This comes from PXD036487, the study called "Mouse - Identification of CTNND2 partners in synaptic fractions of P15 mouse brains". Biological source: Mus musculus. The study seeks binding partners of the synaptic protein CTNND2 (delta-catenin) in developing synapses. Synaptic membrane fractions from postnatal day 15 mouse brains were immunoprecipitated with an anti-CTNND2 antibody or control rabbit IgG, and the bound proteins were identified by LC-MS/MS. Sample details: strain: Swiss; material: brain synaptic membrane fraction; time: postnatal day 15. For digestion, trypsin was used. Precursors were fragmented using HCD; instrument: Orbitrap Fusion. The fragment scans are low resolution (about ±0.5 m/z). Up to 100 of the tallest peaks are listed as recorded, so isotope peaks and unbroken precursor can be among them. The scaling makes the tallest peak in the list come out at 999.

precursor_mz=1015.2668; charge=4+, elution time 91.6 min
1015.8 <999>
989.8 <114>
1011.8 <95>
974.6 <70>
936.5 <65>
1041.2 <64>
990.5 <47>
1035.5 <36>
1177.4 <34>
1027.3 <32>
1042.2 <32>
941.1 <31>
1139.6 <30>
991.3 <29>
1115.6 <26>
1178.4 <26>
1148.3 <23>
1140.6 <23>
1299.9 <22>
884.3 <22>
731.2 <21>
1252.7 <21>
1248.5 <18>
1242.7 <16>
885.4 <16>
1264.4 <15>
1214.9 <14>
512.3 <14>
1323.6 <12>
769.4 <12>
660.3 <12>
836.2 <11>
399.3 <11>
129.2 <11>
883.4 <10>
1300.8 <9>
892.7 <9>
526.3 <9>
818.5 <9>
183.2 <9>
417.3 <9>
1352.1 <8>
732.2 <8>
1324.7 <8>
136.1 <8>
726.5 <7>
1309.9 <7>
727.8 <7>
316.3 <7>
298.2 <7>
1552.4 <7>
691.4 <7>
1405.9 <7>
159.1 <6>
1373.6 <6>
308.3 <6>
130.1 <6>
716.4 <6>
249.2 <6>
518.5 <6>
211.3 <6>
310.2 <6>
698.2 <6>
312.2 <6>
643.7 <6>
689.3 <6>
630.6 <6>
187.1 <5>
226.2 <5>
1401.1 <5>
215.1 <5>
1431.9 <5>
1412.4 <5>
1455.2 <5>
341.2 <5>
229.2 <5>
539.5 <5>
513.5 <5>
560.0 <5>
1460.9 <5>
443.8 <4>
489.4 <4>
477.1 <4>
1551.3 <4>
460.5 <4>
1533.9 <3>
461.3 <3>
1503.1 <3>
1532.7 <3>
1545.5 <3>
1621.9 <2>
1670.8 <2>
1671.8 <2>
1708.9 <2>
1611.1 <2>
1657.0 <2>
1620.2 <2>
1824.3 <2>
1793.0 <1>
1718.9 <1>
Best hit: DTVTIGKDGTRDYTEIDSIPPLPLHALLAADQDTSYR
Confidence: 98%
Mods: none
Chemical formula: C177H281N47O62
Theoretical neutral mass: 4057.0280 Da
Share of listed intensity explained: 33%
Backbone bonds with an ion: 18 of 36
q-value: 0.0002
Protein match: DmX-like protein 2 (Dmxl2, Q8BPN8)
Species: Mus musculus
Precursor neutral mass: 4057.038 Da
Assignments:
- y18^2+, 989.8
- b28^3+, 1011.8
- b26^3+, 936.5
- b19^2+, 1041.2
- b29^3+, 1035.5
- y32^3+, 1177.4
- y10, 1139.6
- y30^3+, 1115.6
- y10 isotope, 1140.6
- b24^2+, 1299.9
- y7, 884.3
- y13^2+, 731.2
- y11, 1252.7
- y34^3+, 1248.5
- y7 isotope, 885.4
- y33^3+, 1214.9
- b5-18, 512.3
- y12, 1323.6
- y6, 769.4
- y18^3+, 660.3
- y15^2+, 836.2
- b4-18, 399.3
- b16^2+, 883.4
- y16^2+, 892.7
- y4, 526.3
- b4, 417.3
- y12 isotope, 1324.7
- immonium Y, 136.1
- b3, 316.3
- b3-18, 298.2
- b29^2+, 1552.4
- b12^2+, 630.6
- b5-18 isotope, 513.5